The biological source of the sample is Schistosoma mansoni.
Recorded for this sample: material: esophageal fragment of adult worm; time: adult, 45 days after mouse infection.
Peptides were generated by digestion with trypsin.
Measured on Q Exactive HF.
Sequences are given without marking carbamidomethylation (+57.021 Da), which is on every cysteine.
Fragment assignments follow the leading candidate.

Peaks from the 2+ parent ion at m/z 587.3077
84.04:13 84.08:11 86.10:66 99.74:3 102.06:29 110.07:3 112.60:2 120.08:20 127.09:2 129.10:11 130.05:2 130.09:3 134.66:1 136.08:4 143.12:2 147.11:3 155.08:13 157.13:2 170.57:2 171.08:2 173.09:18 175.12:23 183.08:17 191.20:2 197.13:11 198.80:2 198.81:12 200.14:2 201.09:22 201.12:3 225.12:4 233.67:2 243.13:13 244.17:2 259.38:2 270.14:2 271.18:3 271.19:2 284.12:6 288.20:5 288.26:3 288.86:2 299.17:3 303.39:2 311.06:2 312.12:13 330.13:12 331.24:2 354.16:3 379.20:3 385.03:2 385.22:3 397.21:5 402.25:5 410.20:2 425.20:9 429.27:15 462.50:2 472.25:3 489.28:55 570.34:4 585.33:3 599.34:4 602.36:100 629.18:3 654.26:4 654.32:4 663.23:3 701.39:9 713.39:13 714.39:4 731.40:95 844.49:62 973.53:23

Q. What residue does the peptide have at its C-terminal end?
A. Arginine, i.e. R.

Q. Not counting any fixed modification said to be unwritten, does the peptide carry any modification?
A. None.

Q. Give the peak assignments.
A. y_1 +R 175.12 | y_2 +L 288.20 | y_3 +N 402.25 | y_4 +S 489.28 | y_5 +L 602.36 | y_6 +E 731.40 | y_7 +L 844.49 | y_8 +E 973.53 | b_2 +EA 201.09 | b_3 +E 330.13 | y_2-NH3 271.18 | y_3-NH3 385.22 | y_4-NH3 472.25 | y_5-NH3 585.33 | y_6-H2O 713.39 | b_2-H2O 183.08 | b_3-H2O 312.12 | b_4-H2O 425.20 | a_1 102.06 | a_2 173.09 | internal-LS 201.12 | internal-EL-H2O 225.12 | internal-EL 243.13 | immonium E-H2O 84.04 | immonium L/I 86.10

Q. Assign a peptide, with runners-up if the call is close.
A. EAELELSNLR
Estimated probability: 0.99

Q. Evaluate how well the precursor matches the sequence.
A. The calculated m/z comes out at 587.3091, for an error of -2.4 ppm.

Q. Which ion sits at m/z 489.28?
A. m/z: 489.28 | Ion: y_4 | Description: the last 4 residues (SNLR), charge 1+

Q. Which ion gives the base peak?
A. It is y_5 at m/z 602.36: the last 5 residues (LSNLR), charge 1+.

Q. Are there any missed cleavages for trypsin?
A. Count: 0.